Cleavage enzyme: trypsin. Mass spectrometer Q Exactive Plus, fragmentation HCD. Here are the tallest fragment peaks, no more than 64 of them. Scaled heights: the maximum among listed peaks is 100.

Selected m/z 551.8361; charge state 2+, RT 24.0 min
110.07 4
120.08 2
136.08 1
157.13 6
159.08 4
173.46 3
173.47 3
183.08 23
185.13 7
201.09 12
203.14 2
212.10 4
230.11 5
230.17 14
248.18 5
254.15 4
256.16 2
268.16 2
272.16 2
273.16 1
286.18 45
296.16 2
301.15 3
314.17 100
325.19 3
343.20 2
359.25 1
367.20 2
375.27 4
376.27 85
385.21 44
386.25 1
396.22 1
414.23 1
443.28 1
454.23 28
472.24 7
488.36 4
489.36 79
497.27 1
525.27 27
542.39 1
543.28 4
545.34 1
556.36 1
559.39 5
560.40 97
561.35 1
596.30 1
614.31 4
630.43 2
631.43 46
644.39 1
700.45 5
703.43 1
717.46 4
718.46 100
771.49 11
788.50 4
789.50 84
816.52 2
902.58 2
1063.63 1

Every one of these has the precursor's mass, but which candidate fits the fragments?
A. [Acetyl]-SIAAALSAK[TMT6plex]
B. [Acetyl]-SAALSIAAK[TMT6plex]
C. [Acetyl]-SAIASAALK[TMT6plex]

Best fit: C

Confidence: 99%
Labelled peaks: y1 = 376.27, y2 = 489.36, y3 = 560.40, y4 = 631.43, y5 = 718.46, y6 = 789.50, y7 = 902.58, b2 = 201.09, b3 = 314.17, b4 = 385.21, b5 = 472.24, b6 = 543.28, b7 = 614.31, y1-NH3 = 359.25, y3-H2O = 542.39, y5-H2O = 700.45, y6-H2O = 771.49, y7-NH3 2+ = 443.28, b2-H2O = 183.08, b3-H2O = 296.16, b4-H2O = 367.20, b5-H2O = 454.23, b6-H2O = 525.27, b7-H2O = 596.30, a3 = 286.18, int(AI-CO) = 157.13, int(AS) = 159.08, int(AI) = 185.13, int(ASA-H2O) = 212.10, int(ASA) = 230.11, int(IAS-H2O) = 254.15, int(AIA) = 256.16, int(IAS) = 272.16, int(ASAA) = 301.15, int(AIAS) = 343.20, tag ion = 230.17